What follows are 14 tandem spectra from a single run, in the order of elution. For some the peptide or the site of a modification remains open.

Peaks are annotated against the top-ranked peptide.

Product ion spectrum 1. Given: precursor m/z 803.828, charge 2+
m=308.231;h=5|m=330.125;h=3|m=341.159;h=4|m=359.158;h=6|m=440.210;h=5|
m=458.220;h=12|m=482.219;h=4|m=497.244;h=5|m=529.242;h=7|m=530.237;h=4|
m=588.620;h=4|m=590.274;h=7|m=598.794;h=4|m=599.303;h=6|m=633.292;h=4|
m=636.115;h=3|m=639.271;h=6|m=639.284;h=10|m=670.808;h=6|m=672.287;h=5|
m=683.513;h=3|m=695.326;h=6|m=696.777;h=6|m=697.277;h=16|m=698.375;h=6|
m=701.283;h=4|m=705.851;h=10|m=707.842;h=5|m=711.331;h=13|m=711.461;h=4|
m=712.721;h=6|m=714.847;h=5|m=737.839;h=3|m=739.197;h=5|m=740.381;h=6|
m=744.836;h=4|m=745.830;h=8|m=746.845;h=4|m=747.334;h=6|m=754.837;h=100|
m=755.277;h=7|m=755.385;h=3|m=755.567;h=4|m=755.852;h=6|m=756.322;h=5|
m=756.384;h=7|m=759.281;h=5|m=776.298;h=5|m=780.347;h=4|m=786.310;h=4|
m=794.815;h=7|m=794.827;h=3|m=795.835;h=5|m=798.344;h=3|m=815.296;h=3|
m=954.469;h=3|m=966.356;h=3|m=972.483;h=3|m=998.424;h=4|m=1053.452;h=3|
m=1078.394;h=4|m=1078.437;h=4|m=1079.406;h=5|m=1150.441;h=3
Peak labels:
y4 529.242
y6 +GD 701.283
y7 +P 798.344
y11^2 639.271
y12^2 +D 696.777
b3 +VDD 330.125
b4 +K 458.220
b10 1078.394
y11-H3PO4^2 590.274
b4-H2O 440.210
b7-H3PO4 711.331
parent-H3PO4^2 754.837
parent-H2O^2 794.815
int DDK 359.158
b10 isotope 1079.406
ID: VDDKPSS[Phospho]PGDSS[Phospho]KK [0.35]; alternatively VDDKPSS[Phospho]PGDS[Phospho]SKK [0.30]; alternatively VDDKPS[Phospho]SPGDSS[Phospho]KK [0.15]; alternatively VDDKPS[Phospho]SPGDS[Phospho]SKK [0.10]

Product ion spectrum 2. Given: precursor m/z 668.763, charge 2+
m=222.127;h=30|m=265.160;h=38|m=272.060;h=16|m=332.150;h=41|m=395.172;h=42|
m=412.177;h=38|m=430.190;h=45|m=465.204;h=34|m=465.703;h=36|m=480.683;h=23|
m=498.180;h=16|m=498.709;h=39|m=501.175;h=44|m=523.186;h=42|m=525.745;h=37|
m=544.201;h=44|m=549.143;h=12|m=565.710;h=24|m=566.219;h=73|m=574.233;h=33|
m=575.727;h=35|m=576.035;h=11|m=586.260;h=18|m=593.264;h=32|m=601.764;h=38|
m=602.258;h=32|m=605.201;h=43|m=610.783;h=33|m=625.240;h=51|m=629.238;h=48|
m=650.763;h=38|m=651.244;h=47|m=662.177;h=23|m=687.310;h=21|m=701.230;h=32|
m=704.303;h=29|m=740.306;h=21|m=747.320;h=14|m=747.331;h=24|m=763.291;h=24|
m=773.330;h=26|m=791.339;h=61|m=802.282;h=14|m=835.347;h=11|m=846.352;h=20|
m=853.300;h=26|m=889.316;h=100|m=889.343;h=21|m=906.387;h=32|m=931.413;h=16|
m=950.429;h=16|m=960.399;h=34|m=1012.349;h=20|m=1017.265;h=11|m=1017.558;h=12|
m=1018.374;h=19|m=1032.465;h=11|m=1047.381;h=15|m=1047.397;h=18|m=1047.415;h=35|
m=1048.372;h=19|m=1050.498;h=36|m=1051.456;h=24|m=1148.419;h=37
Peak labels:
y5 701.230
y6 +T 802.282
y7 +S 889.316
y8^2 +A 480.683
y9 +S 1047.381
y10 +T 1148.419
y11^2 +T 625.240
y6-H3PO4 704.303
y7-H3PO4 791.339
y10-H2O^2 565.710
b5-H2O 430.190
ID: STTSASTS[Phospho]EEEK [0.90]; alternatively STTSAST[Phospho]SEEEK [0.10]

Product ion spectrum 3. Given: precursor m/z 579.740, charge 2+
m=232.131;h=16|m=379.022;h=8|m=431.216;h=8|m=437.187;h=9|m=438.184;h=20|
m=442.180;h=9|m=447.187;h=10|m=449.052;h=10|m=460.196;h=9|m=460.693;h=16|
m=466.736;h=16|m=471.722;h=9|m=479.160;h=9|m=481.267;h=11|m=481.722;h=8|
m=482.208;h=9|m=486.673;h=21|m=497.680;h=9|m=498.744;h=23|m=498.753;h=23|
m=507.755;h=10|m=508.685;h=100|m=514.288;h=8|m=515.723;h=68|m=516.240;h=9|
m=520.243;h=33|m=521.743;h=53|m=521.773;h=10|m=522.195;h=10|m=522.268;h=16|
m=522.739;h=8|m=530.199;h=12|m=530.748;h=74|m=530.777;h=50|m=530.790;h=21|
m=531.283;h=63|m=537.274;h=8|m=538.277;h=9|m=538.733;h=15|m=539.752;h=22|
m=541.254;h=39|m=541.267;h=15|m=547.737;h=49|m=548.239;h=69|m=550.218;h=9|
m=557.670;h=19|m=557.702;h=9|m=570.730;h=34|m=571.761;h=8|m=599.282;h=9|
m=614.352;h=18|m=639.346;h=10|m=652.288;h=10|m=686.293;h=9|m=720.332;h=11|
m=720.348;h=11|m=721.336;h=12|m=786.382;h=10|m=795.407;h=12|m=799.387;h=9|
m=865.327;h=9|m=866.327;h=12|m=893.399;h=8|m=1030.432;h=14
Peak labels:
y4 520.243
b7 865.327
b5-H3PO4 541.254
b8-H2O^2 497.680
parent-H3PO4^2 530.748
parent-CH4SO^2 547.737
parent-H2O^2 570.730
ID: RPMSS[Phospho]PEM[Oxidation]K [0.65]; alternatively RPMS[Phospho]SPEM[Oxidation]K [0.25]

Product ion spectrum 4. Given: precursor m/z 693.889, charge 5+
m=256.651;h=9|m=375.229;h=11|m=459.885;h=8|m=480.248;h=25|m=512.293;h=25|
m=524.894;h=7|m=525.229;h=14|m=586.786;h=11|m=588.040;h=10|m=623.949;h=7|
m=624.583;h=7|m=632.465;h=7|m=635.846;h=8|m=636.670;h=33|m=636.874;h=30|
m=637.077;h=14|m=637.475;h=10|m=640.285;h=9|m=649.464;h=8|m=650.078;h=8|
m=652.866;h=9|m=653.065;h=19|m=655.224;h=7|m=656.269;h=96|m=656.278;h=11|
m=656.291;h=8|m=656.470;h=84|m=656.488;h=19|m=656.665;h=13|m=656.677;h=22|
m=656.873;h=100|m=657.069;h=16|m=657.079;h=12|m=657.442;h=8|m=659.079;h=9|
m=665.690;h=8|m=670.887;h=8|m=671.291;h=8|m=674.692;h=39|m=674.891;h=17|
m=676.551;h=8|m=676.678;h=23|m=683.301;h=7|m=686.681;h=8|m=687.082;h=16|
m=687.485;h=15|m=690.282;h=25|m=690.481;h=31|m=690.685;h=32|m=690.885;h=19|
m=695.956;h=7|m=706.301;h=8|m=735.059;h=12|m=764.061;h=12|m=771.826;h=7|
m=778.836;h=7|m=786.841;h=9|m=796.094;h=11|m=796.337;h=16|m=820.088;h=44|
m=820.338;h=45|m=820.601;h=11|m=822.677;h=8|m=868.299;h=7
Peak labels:
y3 +SIR 375.229
y4 +H 512.293
y4^2 256.651
y9^2 480.248
y14^2 786.841
y14^3 524.894
parent-H2O^5 690.282
parent-NH3^5 690.481
parent-NH3^5 isotope 690.685
parent-NH3^5 2nd isotope 690.885
ID: ST[Phospho]PEDHRNSSTETDQQPHS[Phospho]PDSSSSVHSIR [0.15]; alternatively S[Phospho]TPEDHRNSSTETDQQPHS[Phospho]PDSSSSVHSIR [0.10]; alternatively STPEDHRNS[Phospho]STETDQQPHS[Phospho]PDSSSSVHSIR [0.05]; alternatively STPEDHRNSS[Phospho]TETDQQPHS[Phospho]PDSSSSVHSIR [0.05]; alternatively something else [0.65]

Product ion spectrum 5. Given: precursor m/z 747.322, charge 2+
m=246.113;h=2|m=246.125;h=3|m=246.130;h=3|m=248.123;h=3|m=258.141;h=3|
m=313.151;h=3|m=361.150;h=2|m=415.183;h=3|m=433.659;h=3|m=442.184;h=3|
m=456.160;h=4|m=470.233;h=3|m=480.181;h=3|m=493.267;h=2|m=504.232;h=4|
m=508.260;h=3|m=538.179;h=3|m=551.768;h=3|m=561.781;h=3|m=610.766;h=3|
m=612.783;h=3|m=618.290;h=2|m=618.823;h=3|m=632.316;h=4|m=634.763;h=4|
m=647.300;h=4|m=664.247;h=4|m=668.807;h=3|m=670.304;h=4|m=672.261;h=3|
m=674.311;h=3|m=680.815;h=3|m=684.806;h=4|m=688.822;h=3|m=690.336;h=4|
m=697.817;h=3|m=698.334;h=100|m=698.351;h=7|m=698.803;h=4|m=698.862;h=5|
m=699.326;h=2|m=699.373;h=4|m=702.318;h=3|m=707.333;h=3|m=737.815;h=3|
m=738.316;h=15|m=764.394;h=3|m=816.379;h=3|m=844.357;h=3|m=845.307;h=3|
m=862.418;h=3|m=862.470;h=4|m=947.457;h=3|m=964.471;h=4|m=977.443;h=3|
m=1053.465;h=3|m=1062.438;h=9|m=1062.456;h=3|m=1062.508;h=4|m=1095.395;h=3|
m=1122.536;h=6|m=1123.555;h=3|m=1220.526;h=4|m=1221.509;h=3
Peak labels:
y8 1062.456
y10 +SA 1220.526
y10^2 610.766
b3 +C[Carbamidomethyl]LS 361.150
y2-NH3 258.141
y6-H3PO4 764.394
y6-H2O 844.357
y8-H3PO4 964.471
y10-H3PO4 1122.536
y10-H3PO4^2 561.781
a2 246.125
parent-H3PO4^2 698.334
parent-H2O^2 738.316
ID: C[Carbamidomethyl]LSAAEEKYS[Phospho]QK [0.90]

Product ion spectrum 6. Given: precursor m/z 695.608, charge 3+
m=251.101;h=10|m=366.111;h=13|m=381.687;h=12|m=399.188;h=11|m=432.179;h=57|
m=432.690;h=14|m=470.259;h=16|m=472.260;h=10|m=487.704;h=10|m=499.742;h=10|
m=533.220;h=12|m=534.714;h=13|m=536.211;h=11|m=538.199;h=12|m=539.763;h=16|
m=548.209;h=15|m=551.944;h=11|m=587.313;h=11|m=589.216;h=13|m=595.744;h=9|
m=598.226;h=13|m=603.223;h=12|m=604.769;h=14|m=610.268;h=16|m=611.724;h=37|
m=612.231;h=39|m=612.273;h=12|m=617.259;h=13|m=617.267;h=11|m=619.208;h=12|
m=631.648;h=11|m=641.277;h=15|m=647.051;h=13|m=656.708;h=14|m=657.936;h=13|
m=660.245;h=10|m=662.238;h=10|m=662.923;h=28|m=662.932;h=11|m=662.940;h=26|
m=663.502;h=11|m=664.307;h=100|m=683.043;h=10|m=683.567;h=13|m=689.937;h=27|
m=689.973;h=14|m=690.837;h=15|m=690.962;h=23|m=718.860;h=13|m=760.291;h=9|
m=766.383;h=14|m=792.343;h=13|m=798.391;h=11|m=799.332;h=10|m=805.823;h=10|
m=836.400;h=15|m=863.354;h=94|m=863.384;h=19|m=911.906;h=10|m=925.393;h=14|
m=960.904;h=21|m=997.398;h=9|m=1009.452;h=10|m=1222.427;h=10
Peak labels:
y4 470.259
y7 +PES[Phospho] 863.354
y7^2 432.179
b3 +TPS[Phospho] 366.111
b10 1222.427
b10^2 611.724
b11^2 +P 660.245
y8-H2O^2 487.704
b9-H2O^2 538.199
b10-NH3^2 603.223
parent-H3PO4^3 662.940
parent-NH3^3 689.937
b10^2 isotope 612.231
ID: TPS[Phospho]PKEEDEEPES[Phospho]PPEK [0.50]; alternatively T[Phospho]PSPKEEDEEPES[Phospho]PPEK [0.40]

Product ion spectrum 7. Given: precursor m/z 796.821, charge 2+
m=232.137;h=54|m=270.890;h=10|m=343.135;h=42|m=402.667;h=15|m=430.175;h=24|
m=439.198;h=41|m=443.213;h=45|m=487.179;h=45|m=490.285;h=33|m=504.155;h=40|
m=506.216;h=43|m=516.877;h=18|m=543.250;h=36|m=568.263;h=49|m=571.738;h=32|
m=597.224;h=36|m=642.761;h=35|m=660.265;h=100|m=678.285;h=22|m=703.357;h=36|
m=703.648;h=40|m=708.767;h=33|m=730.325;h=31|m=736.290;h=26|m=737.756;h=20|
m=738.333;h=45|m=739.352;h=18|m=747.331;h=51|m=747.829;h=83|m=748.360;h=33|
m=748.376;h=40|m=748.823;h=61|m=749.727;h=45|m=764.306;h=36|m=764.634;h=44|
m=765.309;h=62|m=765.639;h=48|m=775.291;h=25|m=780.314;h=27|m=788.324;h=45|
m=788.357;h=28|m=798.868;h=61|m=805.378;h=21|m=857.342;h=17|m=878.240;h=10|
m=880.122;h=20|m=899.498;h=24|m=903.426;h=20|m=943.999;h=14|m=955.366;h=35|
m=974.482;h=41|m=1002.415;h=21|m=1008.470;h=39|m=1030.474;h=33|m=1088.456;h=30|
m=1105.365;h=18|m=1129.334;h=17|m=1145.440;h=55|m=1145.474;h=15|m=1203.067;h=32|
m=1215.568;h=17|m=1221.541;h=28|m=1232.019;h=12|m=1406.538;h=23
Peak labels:
y2 +GR 232.137
y9 857.342
y12 +SGS 1088.456
y13 +G 1145.474
y15^2 +SS 660.265
y16 +S 1406.538
b8 736.290
y11-H3PO4 903.426
y15-H3PO4 1221.541
b3-H2O 343.135
b4-H2O 430.175
b9-H2O 775.291
parent-H3PO4^2 747.829
ID: WSSSGSGSGSGSGS[Phospho]LGR [0.40]; alternatively WSSSGSGSGSGS[Phospho]GSLGR [0.35]; alternatively WSSSGSGSGS[Phospho]GSGSLGR [0.15]

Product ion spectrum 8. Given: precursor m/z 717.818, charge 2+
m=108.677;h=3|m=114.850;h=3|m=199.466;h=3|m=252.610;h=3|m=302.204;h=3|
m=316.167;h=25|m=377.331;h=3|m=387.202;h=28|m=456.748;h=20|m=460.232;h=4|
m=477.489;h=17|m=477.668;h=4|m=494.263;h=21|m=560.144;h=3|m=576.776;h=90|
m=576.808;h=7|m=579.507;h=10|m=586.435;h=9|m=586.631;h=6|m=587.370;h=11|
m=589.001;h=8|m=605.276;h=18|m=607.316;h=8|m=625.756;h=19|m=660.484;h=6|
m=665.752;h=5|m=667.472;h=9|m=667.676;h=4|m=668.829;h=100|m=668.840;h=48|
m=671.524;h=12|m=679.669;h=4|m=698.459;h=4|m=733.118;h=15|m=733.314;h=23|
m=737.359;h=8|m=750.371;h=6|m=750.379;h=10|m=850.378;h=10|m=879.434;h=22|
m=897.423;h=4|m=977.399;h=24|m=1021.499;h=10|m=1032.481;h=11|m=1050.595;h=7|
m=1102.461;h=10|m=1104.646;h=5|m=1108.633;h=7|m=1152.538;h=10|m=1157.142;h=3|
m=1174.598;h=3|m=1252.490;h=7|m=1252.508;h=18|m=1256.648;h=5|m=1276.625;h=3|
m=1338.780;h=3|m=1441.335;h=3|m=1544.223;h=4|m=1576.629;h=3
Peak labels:
y5 733.314
y7 +ED 977.399
y10^2 +MAA 625.756
b3 +ALM 316.167
b4 +A 387.202
y6-H3PO4 750.379
y7-H3PO4 879.434
y9-H3PO4 1021.499
y9-NH3 1102.461
y10-H3PO4 1152.538
y10-H3PO4^2 576.776
parent-H3PO4^2 668.829
ID: ALMAAEDKYS[Phospho]QK [0.95]

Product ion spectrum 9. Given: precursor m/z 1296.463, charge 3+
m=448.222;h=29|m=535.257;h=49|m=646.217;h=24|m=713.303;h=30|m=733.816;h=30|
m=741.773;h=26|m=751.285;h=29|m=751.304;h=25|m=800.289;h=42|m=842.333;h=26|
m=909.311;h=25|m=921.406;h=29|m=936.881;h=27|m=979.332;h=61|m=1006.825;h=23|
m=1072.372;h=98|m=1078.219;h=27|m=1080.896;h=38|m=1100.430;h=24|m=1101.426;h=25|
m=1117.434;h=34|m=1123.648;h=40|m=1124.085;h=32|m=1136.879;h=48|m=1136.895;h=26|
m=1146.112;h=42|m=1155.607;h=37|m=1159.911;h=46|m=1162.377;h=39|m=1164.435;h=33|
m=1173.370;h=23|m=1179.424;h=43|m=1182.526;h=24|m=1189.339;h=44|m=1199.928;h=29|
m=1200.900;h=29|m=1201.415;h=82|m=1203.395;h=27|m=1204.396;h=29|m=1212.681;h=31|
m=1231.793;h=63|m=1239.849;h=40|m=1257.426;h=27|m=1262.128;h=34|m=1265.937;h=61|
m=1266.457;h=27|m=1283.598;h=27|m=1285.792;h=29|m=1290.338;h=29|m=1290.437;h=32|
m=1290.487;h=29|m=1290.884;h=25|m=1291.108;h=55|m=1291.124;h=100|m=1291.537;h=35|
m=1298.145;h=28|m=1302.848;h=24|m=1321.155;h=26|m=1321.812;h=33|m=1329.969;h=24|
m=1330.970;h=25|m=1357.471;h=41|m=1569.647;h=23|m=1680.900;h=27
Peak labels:
y7 751.304
y14^2 741.773
y22^2 1200.900
y24^2 +EE 1329.969
b6 713.303
b7 +E 842.333
b9 +EE 1100.430
y11-H2O 1164.435
parent-H2O^3 1290.437
b9 isotope 1101.426
ID: LPEEDEEEEEEEEEGEDDEDADNDDNSGC[Carbamidomethyl]SGENK [0.60]; alternatively something else [0.40]

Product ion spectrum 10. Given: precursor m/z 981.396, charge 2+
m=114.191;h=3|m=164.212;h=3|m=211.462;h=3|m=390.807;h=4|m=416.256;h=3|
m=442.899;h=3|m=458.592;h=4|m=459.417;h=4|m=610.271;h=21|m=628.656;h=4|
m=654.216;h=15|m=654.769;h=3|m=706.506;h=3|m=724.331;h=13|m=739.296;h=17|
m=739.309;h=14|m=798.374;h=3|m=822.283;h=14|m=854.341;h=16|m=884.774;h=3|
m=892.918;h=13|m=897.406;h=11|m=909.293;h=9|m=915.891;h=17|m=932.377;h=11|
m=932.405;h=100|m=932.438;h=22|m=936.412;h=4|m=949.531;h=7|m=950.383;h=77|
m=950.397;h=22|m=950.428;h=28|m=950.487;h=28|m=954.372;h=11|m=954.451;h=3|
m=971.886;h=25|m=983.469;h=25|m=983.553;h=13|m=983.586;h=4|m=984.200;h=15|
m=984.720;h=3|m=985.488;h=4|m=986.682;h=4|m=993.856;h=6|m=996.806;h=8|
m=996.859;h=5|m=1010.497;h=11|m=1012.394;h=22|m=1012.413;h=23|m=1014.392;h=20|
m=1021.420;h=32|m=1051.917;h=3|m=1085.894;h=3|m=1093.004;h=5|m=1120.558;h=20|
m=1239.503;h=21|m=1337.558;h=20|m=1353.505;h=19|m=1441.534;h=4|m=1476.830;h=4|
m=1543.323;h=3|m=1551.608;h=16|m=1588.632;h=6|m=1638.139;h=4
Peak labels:
y8 950.383
y9 +A 1021.420
b6 739.296
b7 +D 854.341
b9 +SA 1012.394
b12 +PED 1353.505
b14 +PT 1551.608
y8-H2O 932.377
y10-H3PO4 1010.497
parent-H3PO4^2 932.405
ID: KNST[Phospho]DLDSAPEDPTS[Phospho]PK [0.35]; alternatively KNS[Phospho]TDLDSAPEDPTS[Phospho]PK [0.25]; alternatively KNST[Phospho]DLDSAPEDPT[Phospho]SPK [0.10]; alternatively KNS[Phospho]TDLDSAPEDPT[Phospho]SPK [0.10]; alternatively something else [0.20]

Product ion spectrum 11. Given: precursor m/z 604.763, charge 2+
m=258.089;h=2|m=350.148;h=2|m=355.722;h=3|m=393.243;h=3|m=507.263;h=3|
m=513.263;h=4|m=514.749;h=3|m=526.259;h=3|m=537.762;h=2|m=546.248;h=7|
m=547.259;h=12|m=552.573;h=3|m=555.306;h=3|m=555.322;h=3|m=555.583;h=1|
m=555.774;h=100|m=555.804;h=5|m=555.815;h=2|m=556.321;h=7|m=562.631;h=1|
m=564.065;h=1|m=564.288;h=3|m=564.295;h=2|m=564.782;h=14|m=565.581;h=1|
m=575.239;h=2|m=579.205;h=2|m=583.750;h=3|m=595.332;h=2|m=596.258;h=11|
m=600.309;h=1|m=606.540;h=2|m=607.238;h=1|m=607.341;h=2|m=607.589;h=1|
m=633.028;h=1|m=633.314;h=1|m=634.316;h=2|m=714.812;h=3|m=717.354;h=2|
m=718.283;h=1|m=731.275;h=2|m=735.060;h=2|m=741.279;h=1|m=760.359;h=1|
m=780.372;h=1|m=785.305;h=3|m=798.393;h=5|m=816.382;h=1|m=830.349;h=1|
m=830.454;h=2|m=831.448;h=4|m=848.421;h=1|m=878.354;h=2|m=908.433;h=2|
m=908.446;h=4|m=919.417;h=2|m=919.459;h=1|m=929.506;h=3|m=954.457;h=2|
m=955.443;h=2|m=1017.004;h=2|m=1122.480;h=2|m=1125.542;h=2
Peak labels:
y5 507.263
y6 +G 564.288
y7 +S[Phospho] 731.275
y8 +F 878.354
y7-H3PO4 633.314
y8-H3PO4 780.372
b5-H3PO4 547.259
b7-H2O 741.279
parent-H3PO4^2 555.774
parent-NH3^2 596.258
ID: SSRFS[Phospho]GGFGAR [0.60]; alternatively S[Phospho]SRFSGGFGAR [0.15]; alternatively SS[Phospho]RFSGGFGAR [0.10]

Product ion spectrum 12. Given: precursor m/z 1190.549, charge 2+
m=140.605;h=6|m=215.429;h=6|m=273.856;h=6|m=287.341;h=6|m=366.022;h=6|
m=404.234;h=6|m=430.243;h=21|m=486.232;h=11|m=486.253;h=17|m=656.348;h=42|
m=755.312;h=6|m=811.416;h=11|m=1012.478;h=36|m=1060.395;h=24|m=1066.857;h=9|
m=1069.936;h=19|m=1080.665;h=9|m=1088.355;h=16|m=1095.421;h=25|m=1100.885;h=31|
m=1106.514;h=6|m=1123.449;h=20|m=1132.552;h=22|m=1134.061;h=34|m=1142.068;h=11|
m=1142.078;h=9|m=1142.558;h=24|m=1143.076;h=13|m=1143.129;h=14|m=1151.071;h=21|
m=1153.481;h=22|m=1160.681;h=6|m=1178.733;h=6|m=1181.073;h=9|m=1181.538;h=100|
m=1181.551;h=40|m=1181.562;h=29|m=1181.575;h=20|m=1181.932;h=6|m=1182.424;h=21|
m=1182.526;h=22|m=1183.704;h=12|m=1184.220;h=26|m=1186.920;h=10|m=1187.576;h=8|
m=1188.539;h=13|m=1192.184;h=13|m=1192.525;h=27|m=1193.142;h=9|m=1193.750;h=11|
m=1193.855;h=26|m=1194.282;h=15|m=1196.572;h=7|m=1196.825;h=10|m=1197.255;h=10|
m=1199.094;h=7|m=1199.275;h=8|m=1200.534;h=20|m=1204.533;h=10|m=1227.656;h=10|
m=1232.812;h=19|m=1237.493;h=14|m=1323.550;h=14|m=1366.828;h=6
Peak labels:
y4 430.243
y10 1153.481
b4 486.253
b7 +PEV 811.416
parent-H2O^2 1181.538
ID: EKVEPEVLSTDTQTS[Phospho]PEPGTR [0.45]; alternatively EKVEPEVLST[Phospho]DTQTSPEPGTR [0.10]; alternatively EKVEPEVLSTDTQT[Phospho]SPEPGTR [0.10]; alternatively EKVEPEVLS[Phospho]TDTQTSPEPGTR [0.10]; alternatively something else [0.25]

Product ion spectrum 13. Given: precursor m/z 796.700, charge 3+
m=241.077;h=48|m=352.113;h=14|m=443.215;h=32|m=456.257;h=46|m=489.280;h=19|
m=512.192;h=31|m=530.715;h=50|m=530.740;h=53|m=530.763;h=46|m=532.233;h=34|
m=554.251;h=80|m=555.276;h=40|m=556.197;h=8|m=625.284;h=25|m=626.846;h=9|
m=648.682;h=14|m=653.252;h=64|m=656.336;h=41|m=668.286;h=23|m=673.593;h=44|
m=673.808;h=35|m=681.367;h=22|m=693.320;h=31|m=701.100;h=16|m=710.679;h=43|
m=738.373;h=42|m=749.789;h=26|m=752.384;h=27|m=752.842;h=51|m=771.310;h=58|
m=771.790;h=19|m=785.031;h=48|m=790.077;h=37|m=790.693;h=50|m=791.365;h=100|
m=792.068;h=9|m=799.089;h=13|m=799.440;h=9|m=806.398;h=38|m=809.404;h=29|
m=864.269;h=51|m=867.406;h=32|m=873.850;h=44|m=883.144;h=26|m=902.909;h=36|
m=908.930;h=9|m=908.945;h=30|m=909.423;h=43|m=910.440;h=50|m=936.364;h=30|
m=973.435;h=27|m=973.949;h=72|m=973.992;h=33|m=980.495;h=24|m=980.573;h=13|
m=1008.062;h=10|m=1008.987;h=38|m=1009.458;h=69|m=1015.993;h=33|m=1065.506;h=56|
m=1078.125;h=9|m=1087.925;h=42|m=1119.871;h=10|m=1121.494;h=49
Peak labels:
y6 681.367
y9^2 +PDS[Phospho] 530.715
y16^2 908.930
y17^2 +E 973.435
y19^2 +LA 1065.506
b4 443.215
b16^2 902.909
b20^2 1121.494
b5-H2O 554.251
b6-H2O 625.284
b8-H2O 867.406
b9-H2O 980.495
parent-H2O^3 790.693
ID: EELAEAEIIKDSPDS[Phospho]PEPPNK [0.70]; alternatively EELAEAEIIKDS[Phospho]PDSPEPPNK [0.20]

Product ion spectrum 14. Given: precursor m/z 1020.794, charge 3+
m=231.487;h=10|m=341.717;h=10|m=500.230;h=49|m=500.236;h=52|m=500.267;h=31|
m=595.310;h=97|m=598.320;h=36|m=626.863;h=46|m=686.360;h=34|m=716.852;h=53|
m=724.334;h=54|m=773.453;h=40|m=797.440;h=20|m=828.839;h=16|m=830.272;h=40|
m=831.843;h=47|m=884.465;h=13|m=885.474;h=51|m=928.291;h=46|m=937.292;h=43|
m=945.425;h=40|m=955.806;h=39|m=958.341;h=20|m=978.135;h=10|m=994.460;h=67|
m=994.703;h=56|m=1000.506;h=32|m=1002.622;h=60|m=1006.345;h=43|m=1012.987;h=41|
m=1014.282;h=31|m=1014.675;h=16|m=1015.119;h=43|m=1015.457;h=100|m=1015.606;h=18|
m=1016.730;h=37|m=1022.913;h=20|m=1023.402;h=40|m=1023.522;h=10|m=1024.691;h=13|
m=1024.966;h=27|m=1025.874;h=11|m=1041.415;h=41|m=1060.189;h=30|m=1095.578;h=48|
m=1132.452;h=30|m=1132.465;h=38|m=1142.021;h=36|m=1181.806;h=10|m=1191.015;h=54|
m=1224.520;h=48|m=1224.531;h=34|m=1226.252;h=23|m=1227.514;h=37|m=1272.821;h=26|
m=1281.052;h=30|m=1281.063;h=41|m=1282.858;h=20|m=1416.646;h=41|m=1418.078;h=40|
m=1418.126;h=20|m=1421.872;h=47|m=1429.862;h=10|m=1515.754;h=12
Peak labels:
y21^2 1132.465
y23^2 +AL 1224.531
y24^2 +I 1281.063
y27^2 +GDV 1416.646
b5 500.236
b8 +IAL 797.440
b9 +S 884.465
b16 1515.754
y13-H3PO4^2 724.334
y15-NH3^2 828.839
y19-NH3^2 1022.913
b6-H2O 595.310
parent-NH3^3 1015.119
parent-NH3^3 isotope 1015.457
ID: EVGDVIALSDITSSGAADRSQEPS[Phospho]PVGS[Phospho]R [0.30]; alternatively EVGDVIALSDITSSGAADRS[Phospho]QEPS[Phospho]PVGSR [0.10]; alternatively something else [0.60]

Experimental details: The biological source of the sample is Homo sapiens. The sample: strain: HEK293T; material: cell lysate; extract: TiO2 phosphopeptide enrichment; genotype: GFP only (control). Peptides were produced with trypsin as the protease.